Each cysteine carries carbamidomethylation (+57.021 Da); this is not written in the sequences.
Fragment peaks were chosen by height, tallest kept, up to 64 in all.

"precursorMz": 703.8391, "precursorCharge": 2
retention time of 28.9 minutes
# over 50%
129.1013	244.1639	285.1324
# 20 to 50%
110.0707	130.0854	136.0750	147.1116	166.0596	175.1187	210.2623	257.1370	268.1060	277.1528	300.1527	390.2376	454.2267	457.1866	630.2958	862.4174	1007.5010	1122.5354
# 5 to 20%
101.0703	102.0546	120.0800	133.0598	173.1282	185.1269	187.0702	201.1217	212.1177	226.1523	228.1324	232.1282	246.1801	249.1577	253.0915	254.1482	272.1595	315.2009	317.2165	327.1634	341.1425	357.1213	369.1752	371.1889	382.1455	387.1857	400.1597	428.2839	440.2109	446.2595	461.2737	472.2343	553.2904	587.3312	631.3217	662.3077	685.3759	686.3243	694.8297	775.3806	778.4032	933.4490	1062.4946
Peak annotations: b2 285.13 | y1-H2O 129.10 | imm. H 110.07 | y1 147.11 | int EAV 300.15 | y11 1122.54 | y1-NH3 130.09 | a2 257.14 | y12(2+) 630.30 | y10 1007.50 | b3 400.16 | imm. F 120.08 | int AEAV 371.19 | y3 317.22 | precursor-H2O(2+) 694.83 | imm. E 102.05 | y2 246.18 | b3-H2O 382.15 | y7 778.40 | y4 446.26
Candidates, best first:
1. FHDGTAFNAEAVK [confident, 99%]
Modified residues: none; Precursor mass error: +0.7 ppm; Matched intensity: 43%; Neutral mass: 1405.664 Da

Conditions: The peptides come from proteins digested with trypsin. Instrument for these spectra: Q Exactive HF-X.